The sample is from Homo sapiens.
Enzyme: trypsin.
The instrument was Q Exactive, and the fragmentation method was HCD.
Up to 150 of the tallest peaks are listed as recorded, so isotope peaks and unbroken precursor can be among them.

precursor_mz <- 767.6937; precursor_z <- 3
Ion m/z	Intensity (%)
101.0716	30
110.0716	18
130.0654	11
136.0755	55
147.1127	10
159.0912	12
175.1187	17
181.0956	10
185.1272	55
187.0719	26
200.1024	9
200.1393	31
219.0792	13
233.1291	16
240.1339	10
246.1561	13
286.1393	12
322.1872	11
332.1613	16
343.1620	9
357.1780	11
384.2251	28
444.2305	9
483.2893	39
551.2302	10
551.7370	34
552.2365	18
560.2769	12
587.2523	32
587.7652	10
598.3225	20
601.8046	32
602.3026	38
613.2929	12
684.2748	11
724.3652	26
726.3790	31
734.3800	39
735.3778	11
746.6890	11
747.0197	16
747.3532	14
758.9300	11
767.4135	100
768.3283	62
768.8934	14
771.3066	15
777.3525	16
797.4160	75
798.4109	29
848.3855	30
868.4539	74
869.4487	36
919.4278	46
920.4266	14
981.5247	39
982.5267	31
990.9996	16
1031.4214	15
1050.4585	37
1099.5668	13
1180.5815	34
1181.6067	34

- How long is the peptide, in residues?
  The peptide is 21 residues long.

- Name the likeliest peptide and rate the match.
  * ADR(+10)DESSPYAAM(ox)LAAQDVAQR(+10) - confident

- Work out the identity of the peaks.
  185.1272,y1
384.2251,y3
483.2893,y4
598.3225,y5
726.3790,y6
797.4160,y7
868.4539,y8
981.5247,y9
187.0719,b2
684.2748,b6
771.3066,b7
1031.4214,b9
551.7370,b10(2+)
587.2523,b11(2+)
1181.6067,y11-H2O
1050.4585,b20-NH3(2+)
200.1024,internal AQ
219.0792,internal AM(ox)
286.1393,internal DVA
332.1613,internal PYA
343.1620,internal QDV
101.0716,immonium Q
136.0755,immonium Y
552.2365,b10(2+) iso1
982.5267,y9 iso1

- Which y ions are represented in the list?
  y1, y3, y4, y5, y6, y7, y8 and y9.